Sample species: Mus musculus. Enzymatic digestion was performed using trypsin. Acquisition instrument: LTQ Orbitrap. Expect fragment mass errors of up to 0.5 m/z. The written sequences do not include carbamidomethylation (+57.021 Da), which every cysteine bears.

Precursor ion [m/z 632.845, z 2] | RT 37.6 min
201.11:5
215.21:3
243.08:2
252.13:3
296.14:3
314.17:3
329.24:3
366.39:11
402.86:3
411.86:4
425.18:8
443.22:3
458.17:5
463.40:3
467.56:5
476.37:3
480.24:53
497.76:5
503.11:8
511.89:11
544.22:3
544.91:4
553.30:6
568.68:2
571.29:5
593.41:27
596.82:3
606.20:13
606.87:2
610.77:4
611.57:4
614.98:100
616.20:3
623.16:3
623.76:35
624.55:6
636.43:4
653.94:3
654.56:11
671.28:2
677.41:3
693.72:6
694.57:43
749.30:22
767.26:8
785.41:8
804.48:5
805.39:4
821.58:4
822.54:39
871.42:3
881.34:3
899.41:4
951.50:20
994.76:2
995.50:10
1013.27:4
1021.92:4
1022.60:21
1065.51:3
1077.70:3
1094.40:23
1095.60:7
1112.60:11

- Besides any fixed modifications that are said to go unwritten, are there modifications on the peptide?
  Yes, as follows: a heavy SILAC label on K11.

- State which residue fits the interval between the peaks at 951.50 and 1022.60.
  A difference of 71.10 is observed; it matches alanine (A), residue mass 71.04.

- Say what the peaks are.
  y2 = 252.13; y3 = 366.39; y4 = 480.24; y5 = 593.41; y6 = 694.57; y7 = 822.54; y7^2 = 411.86; y8 = 951.50; y8^2 = 476.37; y9 = 1022.60; y9^2 = 511.89; b2 = 243.08; b3 = 314.17; b4 = 443.22; b5 = 571.29; b7 = 785.41; b8 = 899.41; b10 = 1112.60; y6-NH3 = 677.41; y7-H2O = 804.48; y9-H2O^2 = 503.11; b3-H2O = 296.14; b4-H2O = 425.18; b5-H2O = 553.30; b9-H2O = 995.50; a2 = 215.21; prec-H2O^2 = 623.76

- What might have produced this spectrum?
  {"ELAEQTLNNVK(+6)": "secure"}

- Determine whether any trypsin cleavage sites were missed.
  No missed sites.

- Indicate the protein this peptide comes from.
  ATP-dependent RNA helicase DDX1 (Ddx1, Q91VR5), residues 297 to 307.

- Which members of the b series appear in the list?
  b2, b3, b4, b5, b7, b8 and b10.

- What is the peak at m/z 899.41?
  The ion observed at m/z 899.41 is b8. It represents the first 8 residues (ELAEQTLN), charge 1+.